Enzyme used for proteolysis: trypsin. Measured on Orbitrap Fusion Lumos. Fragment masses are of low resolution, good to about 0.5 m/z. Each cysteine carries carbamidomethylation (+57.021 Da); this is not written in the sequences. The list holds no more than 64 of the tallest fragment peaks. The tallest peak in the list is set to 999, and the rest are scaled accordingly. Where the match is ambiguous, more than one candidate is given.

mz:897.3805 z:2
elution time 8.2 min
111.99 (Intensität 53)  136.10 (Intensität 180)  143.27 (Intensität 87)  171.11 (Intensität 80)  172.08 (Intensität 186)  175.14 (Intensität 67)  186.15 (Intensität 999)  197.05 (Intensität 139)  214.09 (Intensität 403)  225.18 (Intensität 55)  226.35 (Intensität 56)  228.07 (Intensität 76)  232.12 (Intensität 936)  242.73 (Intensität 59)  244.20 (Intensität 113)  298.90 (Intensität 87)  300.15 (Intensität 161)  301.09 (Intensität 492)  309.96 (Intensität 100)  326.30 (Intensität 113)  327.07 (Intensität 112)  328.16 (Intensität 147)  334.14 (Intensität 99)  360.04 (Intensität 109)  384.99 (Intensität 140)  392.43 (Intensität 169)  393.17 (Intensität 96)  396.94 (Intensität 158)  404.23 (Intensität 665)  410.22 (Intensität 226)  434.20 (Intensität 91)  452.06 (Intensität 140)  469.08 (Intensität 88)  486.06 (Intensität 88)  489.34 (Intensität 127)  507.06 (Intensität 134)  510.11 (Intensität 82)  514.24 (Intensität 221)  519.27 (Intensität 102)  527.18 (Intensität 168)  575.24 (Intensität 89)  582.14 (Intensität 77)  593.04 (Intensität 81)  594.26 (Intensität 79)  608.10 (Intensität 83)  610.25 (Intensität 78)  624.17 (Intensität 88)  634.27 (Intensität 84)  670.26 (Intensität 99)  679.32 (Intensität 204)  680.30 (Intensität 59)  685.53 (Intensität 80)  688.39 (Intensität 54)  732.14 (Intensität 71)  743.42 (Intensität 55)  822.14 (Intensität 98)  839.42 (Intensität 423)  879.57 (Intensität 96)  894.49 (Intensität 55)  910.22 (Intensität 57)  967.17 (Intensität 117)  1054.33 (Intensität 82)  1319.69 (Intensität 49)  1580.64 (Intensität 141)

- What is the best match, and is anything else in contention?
  NVNGELLSGACCDGDGR - very strong, 99%

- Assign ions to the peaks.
  y1 (175.14) | y2 (232.12) | y4 (404.23) | y5 (519.27) | y6 (679.32) | y7 (839.42) | y8 (910.22) | y10 (1054.33) | y15 (1580.64) | b2 (214.09) | b3 (328.16) | b5 (514.24) | y11-H2O++ (575.24) | b2-NH3 (197.05) | b6-NH3 (610.25) | a2 (186.15) | a3 (300.15) | y6 isotope (680.30)

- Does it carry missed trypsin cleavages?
  It has none.